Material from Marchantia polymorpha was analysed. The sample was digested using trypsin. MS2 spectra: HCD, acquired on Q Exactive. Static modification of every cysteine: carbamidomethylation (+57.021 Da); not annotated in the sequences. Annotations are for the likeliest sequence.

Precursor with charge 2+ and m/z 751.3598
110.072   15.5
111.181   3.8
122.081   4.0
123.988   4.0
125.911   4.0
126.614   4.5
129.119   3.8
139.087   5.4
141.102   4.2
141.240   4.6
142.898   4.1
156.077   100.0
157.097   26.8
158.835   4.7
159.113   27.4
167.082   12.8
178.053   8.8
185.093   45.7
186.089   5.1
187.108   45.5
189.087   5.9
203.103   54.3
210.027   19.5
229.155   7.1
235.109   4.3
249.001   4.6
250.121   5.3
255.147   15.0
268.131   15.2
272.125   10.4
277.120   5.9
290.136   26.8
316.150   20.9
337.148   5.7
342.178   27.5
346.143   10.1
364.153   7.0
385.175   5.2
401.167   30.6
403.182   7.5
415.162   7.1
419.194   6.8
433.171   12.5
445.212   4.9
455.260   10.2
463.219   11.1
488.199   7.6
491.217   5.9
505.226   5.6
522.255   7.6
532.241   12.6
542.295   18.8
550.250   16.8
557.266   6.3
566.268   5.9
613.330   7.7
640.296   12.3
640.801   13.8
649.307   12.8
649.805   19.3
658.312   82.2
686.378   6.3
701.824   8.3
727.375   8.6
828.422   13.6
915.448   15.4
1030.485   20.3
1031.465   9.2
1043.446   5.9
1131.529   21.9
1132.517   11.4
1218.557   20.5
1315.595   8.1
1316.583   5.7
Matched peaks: 156.08 -> y1 | 658.31 -> y13^2 | 185.09 -> internal SP | 187.11 -> b2 | 401.17 -> internal PSTD | 342.18 -> y3 | 159.11 -> a2 | 157.10 -> internal SP-CO | 1131.53 -> y11 | 1218.56 -> y12 | 1030.49 -> y10 | 649.81 -> y13-NH3^2 | 542.30 -> y5 | 110.07 -> immonium H | 915.45 -> y9 | 255.15 -> y2 | 828.42 -> y8 | 649.31 -> y13-H2O^2 | 167.08 -> internal SP-H2O | 272.13 -> internal SPS | 455.26 -> y4 | 727.38 -> y7 | 701.82 -> y14^2 | 613.33 -> y6 | 488.20 -> internal PSTDS | 557.27 -> y11-H2O^2 | 189.09 -> internal ST | 566.27 -> y11^2 | 186.09 -> internal NA
Possible identities: {"VSPSTDSTNASLSVH": "99%"}
PTMs: none | Chemical formula: C61H100N18O26 | Calculated monoisotopic mass: 1500.7056 Da | Precursor error: -0.4 ppm | Cleavages seen: 14 of 14 | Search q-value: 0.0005 | Termini: one end was not made by the enzyme | Residues the ladder does not order: none